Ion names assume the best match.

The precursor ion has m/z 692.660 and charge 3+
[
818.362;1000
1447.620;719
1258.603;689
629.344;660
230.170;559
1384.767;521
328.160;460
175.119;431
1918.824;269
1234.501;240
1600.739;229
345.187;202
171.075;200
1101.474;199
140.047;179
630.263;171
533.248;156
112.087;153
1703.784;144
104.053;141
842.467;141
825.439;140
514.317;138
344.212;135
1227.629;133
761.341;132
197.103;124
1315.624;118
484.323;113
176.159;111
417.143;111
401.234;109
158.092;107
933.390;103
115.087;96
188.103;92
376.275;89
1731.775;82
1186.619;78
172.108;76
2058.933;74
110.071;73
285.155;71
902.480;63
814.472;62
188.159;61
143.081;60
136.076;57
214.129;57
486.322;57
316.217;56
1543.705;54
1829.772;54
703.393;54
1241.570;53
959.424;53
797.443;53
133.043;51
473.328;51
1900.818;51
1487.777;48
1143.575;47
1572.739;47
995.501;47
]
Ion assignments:
  818.362 y8
  1447.620 y14
  1258.603 b10
  629.344 b4
  230.170 whole tag
  328.160 y3-NH3
  175.119 y1
  1234.501 y12
  1600.739 b14
  345.187 y3
  171.075 internal P(ox)G
  533.248 y5
  112.087 immonium R-NH3
  1703.784 a15
  104.053 immonium M
  842.467 b6
  825.439 b6-NH3
  514.317 b3
  344.212 b1
  761.341 y7
  1315.624 b11
  417.143 internal PGM(ox)D
  401.234 b2
  158.092 y1-NH3
  933.390 y9
  1731.775 b15
  814.472 a6
  143.081 internal P(ox)G-CO
  214.129 y2-H2O
  486.322 a3
  316.217 a1
  1543.705 b13
  1241.570 b10-NH3
  1143.575 b9
  1572.739 a14
Rank 1: (tmt)-NGLDGRPGM(ox)DGPMGMP(ox)GR - more likely than not, 80%; or (tmt)-NGLDGRPGM(ox)DGPMGM(ox)PGR - less likely, 10%; or (tmt)-NGLDGRP(ox)GMDGPMGMP(ox)GR - less likely, 5%
Same sequence; the site is what is uncertain.
Protein: Uncharacterized protein (NEMVEDRAFT_v1g188642, A7SDW7)
Protein positions: 97-114
Taxon: Nematostella vectensis

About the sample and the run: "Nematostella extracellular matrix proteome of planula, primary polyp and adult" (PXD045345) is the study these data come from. This one is from Nematostella vectensis. The sample: material: decellularized mesoglea (extracellular matrix). The proteins were cleaved with trypsin. The spectra were recorded on Q Exactive.